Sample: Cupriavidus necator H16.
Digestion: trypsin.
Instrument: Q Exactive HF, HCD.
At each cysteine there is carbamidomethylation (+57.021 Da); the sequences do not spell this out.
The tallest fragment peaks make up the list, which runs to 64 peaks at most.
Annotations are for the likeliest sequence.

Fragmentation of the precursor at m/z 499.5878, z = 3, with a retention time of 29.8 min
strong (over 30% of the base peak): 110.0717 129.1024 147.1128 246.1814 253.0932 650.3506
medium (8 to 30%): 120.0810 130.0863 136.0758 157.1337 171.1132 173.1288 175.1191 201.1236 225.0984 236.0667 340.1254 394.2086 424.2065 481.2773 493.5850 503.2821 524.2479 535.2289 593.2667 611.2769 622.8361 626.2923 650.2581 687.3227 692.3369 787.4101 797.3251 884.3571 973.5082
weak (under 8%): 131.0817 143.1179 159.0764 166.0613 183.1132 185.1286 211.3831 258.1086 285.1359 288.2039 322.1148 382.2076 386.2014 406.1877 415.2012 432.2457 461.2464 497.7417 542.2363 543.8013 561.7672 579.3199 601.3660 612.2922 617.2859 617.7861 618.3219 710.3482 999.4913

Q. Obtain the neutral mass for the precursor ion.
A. Computed: 1495.742 Da. Method: (m/z − 1.00728) × 3.

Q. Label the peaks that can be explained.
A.
110.07  Imm-H
253.09  b2
147.11  y1
246.18  y2
650.35  y6
129.10  y1-H2O
120.08  Imm-F
130.09  y1-NH3
225.10  a2
394.21  y7++
787.41  y7
424.21  b8++
692.34  b7-H2O
503.28  y5
622.84  y12++
201.12  internal LS
626.29  b12++
173.13  internal LS-CO
593.27  b6-H2O
493.59  prec-H2O+++
157.13  internal AL-CO
524.25  b5
611.28  b6
973.51  y9
340.13  b3
461.25  y13+++
415.20  b8-H2O++
159.08  internal SA
185.13  internal AL
322.11  b3-H2O
432.25  y4
617.79  b12-H2O++ M+1
710.35  b7
561.77  b11++
497.74  b9++
258.11  internal AGE
183.11  internal LS-H2O
543.80  y10++
131.08  internal SA-CO
285.14  internal HF
617.29  b12-H2O++
579.32  y11++

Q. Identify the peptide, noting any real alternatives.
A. DHSALSVHFAGEVK (99%)